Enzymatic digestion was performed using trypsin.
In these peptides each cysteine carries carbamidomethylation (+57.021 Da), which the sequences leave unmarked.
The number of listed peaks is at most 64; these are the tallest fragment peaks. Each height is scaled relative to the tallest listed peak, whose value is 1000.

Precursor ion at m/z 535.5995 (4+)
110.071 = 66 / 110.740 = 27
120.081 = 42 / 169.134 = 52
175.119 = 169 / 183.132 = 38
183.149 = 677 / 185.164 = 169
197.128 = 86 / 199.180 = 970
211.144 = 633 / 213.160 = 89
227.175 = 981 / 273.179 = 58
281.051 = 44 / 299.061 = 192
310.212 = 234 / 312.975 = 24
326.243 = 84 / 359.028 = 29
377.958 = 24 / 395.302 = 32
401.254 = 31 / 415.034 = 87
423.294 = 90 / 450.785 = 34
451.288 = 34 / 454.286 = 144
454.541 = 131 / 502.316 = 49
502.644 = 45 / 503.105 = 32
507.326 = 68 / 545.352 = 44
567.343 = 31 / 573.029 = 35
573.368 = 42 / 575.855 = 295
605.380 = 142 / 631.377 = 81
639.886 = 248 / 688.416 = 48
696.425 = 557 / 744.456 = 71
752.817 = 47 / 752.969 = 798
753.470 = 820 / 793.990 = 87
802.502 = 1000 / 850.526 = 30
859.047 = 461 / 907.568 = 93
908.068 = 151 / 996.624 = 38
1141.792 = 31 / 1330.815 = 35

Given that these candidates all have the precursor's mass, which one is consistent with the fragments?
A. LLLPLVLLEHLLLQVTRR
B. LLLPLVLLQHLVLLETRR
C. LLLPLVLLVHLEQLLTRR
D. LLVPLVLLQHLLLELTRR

Which one? D, LLVPLVLLQHLLLELTRR.

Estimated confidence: very high
Peak annotations: 110.071 imm(H), 169.134 internal VP-CO, 175.119 y1, 183.149 internal PL-CO, 185.164 internal LV-CO, 197.128 internal VP, 199.180 a2, 211.144 internal PL, 213.160 internal LV, 227.175 b2, 273.179 y4 2+, 310.212 internal LVP, 326.243 b3, 395.302 a4, 423.294 b4, 450.785 y7 2+, 451.288 y7 2+ iso1, 454.286 y15 4+, 454.541 y15 4+ iso1, 502.316 y12 3+, 507.326 y8 2+, 545.352 y4, 567.343 y9-NH3 2+, 573.029 y14 3+, 573.368 y14 3+ iso1, 575.855 y9 2+, 605.380 y15 3+, 631.377 y10-NH3 2+, 639.886 y10 2+, 696.425 y11 2+, 744.456 y12-NH3 2+, 752.969 y12 2+, 753.470 y12 2+ iso1, 793.990 y13-NH3 2+, 802.502 y13 2+, 850.526 y14-NH3 2+, 859.047 y14 2+, 907.568 y15 2+, 908.068 y15 2+ iso1, 996.624 y8-NH3